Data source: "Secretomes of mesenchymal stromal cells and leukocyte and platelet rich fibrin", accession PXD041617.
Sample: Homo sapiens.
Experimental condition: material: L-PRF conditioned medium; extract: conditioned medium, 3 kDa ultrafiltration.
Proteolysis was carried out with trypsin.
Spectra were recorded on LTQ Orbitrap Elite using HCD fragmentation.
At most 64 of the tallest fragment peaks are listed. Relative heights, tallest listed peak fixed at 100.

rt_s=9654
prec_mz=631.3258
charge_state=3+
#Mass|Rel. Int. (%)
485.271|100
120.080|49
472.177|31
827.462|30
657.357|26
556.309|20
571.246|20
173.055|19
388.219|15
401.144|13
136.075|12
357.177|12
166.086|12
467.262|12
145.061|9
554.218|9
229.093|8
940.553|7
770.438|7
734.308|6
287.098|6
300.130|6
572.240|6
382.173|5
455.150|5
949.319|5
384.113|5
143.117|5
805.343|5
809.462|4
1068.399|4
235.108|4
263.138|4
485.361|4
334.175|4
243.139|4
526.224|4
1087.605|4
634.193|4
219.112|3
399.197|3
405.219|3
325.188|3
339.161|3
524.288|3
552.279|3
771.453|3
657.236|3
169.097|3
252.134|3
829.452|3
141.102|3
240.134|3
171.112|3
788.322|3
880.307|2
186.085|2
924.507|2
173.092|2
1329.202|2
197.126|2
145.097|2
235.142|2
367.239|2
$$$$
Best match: [Carbamyl]-ENNAVYAFLGLTAPPGSK (0.90)
Theoretical neutral mass: 1890.9476 Da; Precursor error: +4.2 ppm; Bond coverage: 14 of 17; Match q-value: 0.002; Protein: Adapter SH3BGRL (SH3BGRL, O75368); Residues: 87-104; Species: Homo sapiens
Peak assignments: immonium F 120.080 | immonium Y 136.075 | int(AP-CO) 141.102 | int(AV-CO) 143.117 | a1 145.061 | int(TA-CO) 145.097 | int(AP) 169.097 | int(AV) 171.112 | b1 173.055 | int(TA) 173.092 | int(NA) 186.085 | int(AF) 219.112 | int(NN) 229.093 | int(YA) 235.108 | int(VY-CO) 235.142 | y5^2 243.139 | int(PPG) 252.134 | int(VY) 263.138 | b2 287.098 | int(NNA) 300.130 | int(AVY) 334.175 | int(YAF) 382.173 | b3-NH3 384.113 | y4 388.219 | int(NNAV) 399.197 | b3 401.144 | b4-NH3 455.150 | y5-H2O 467.262 | b4 472.177 | y5 485.271 | b5-NH3 554.218 | y6 556.309 | b5 571.246 | y7 657.357 | b6 734.308 | y8 770.438 | b7-NH3 788.322 | b7 805.343 | y9 827.462 | y10 940.553 | y11 1087.605